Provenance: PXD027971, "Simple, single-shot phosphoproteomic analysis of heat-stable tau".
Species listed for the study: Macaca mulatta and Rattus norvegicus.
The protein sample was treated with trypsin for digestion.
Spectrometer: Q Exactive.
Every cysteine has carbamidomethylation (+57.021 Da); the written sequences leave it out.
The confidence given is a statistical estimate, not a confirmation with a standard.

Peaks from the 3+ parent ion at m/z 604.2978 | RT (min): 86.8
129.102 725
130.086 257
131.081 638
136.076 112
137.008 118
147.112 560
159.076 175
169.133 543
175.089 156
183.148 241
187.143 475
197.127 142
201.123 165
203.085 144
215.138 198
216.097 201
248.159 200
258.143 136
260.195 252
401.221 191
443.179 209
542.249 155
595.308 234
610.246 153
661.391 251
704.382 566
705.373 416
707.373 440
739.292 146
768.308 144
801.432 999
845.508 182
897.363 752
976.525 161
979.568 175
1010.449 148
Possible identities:
- SASAQHDAELPSEEVLK (90%)
Elemental formula: C76H123N21O30; Precursor mass error: -1.6 ppm; Cleavages seen: 6 of 16
Identified fragments: [(129.102, "y1-H2O+"), (130.086, "y1-NH3+"), (131.081, "a2+"), (147.112, "y1+"), (159.076, "b2+"), (260.195, "y2+"), (401.221, "y7++"), (443.179, "PSEE internal"), (704.382, "y6+"), (801.432, "y7+"), (897.363, "b9+"), (1010.449, "b10+")]